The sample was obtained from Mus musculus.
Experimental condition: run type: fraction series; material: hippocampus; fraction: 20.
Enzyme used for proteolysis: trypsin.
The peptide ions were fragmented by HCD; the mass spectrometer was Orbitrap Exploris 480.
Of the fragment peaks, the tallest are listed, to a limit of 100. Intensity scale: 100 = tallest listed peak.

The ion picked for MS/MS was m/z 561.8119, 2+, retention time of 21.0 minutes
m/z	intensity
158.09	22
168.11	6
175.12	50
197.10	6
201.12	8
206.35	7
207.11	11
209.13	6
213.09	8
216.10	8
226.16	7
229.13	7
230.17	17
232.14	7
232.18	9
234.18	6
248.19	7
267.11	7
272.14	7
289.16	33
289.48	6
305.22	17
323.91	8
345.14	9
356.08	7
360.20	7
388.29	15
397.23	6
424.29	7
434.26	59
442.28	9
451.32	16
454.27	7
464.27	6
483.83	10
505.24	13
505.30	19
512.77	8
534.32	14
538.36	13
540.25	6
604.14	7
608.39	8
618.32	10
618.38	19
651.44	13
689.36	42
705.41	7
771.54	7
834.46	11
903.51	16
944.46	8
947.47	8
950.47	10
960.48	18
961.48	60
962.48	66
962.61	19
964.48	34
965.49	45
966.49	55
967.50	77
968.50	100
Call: [TMTpro]-EAISEGGR, confident
Modified residues: a TMTpro tag on the N-terminus; Formula: C40[13C]7H80N12[15N]2O17; Precursor error: +8.1 ppm; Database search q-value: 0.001; Species: Mus musculus; Order not fixed by the main ion series: none
Labelled peaks:
y(1): 175.12
y(2): 232.14
y(3): 289.16
y(5): 505.24
y(6): 618.32
y(7): 689.36
b(1): 434.26
b(2): 505.30
b(3): 618.38
b(4): 705.41
b(5): 834.46
y(1)-NH3: 158.09
y(3)-NH3: 272.14
intact tag: 305.22